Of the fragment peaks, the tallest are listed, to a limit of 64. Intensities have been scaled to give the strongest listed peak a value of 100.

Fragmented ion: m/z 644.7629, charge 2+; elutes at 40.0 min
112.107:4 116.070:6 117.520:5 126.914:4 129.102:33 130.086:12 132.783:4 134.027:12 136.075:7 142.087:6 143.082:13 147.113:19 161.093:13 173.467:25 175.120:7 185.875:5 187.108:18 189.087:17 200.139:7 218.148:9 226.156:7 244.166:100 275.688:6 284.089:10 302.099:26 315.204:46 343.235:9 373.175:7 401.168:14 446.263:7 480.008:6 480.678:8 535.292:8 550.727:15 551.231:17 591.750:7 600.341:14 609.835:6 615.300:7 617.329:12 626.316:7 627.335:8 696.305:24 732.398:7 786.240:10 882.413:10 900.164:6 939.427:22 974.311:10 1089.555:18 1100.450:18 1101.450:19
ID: STC(cm)GK(cm)C(cm)GYPAK [75%]
Interpreted peaks: y1-H2O (129.102), y1-NH3 (130.086), imm Y (136.075), y1 (147.113), a2 (161.093), b2 (189.087), y2-H2O (200.139), y2 (218.148), y3 (315.204), y5 (535.292), y9++ (550.727), y9++ iso1 (551.231), y6 (696.305), y7 (882.413), y8 (939.427), b8 (974.311), y9 (1100.450), y9 iso1 (1101.450)

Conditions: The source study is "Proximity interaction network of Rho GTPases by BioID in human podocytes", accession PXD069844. The sample was sourced from Homo sapiens. The sample: material: immortalized podocytes, streptavidin pulldown; treatment: BioID bait Rac1; genotype: nucleotide-free mutant. Digest: trypsin. Instrument of acquisition: Orbitrap Fusion.